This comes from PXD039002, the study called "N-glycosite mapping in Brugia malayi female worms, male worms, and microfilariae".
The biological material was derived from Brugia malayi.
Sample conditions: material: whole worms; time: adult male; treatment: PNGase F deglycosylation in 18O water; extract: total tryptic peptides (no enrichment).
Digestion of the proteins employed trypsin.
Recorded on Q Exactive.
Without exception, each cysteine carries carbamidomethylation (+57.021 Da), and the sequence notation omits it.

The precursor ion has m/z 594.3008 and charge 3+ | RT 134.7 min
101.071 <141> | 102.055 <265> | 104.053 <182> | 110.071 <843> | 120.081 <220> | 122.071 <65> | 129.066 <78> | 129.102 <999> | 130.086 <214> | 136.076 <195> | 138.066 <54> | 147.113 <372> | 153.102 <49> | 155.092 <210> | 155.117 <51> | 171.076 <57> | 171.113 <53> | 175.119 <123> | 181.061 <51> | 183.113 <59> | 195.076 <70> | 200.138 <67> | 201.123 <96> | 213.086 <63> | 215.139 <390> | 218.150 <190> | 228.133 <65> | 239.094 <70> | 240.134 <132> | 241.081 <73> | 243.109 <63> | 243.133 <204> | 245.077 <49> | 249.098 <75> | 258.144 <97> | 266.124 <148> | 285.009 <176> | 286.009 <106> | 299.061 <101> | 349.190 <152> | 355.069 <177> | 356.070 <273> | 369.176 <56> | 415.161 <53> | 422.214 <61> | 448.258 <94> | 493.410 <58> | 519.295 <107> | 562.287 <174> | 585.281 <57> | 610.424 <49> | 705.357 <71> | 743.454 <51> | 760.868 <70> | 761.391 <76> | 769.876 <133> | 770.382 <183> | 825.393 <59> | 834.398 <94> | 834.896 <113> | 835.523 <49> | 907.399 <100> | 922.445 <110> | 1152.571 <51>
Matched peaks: y1 at 147.113 | y2 at 218.150 | y3 at 349.190 | y4 at 448.258 | y5 at 519.295 | y7 at 761.391 | y10 at 1152.571 | y12++ at 705.357 | y13++ at 769.876 | y14++ at 834.398 | b2 at 243.133 | b7 at 907.399 | y1-H2O at 129.102 | y1-NH3 at 130.086 | y2-H2O at 200.138 | y2-NH3 at 201.123 | y13-H2O++ at 760.868 | y14-H2O++ at 825.393 | a2 at 215.139 | Imm-Q at 101.071 | Imm-E at 102.055 | Imm-M at 104.053 | Imm-Y at 136.076 | y13++ M+1 at 770.382 | y14++ M+1 at 834.896
Leading candidate: LEEEKYDINQAVMAK
Probability: 0.90
Chemical formula: C77H125N19O27S; Mass error: +5.2 ppm; Protein: Bm7540 (Bm1_35060, A0A0H5SLJ5); Measured neutral mass: 1779.881 Da